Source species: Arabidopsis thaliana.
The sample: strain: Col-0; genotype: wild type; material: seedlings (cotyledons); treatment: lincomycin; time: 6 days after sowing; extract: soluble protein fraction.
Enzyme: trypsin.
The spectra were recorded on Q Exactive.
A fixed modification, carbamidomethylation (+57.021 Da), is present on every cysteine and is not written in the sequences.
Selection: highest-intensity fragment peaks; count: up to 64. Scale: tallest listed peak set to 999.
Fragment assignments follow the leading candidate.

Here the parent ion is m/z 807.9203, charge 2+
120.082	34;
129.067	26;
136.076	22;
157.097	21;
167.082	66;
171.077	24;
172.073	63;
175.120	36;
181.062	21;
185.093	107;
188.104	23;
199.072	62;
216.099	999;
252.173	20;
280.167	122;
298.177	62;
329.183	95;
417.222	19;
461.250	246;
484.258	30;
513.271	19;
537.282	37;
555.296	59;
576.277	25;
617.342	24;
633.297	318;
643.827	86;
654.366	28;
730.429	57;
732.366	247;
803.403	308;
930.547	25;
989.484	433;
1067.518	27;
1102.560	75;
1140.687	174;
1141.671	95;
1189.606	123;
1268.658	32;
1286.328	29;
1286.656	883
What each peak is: 157.097 = internal VG | 167.082 = internal PS-H2O | 175.120 = y1 | 185.093 = internal PS | 188.104 = a2 | 199.072 = b2-NH3 | 216.099 = b2 | 280.167 = internal IPS-H2O | 298.177 = internal IPS | 329.183 = b3 | 461.250 = y4 | 484.258 = internal PSIW | 513.271 = b5 | 555.296 = internal PSIWA | 576.277 = y5 | 633.297 = y6 | 643.827 = y12^2+ | 654.366 = internal PSIWAV | 732.366 = y7 | 803.403 = y8 | 989.484 = y9 | 1102.560 = y10 | 1189.606 = y11 | 1286.656 = y12
Assignment: TNIPSIWAVGDATNR, probability 0.99
Modified residues: none; Formula: C70H111N21O23; Matched intensity: 86%; Bond coverage: 11 of 14; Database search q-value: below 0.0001; Measured neutral mass: 1613.826 Da; Order not shown by the fragments: T1-N2, A12-N14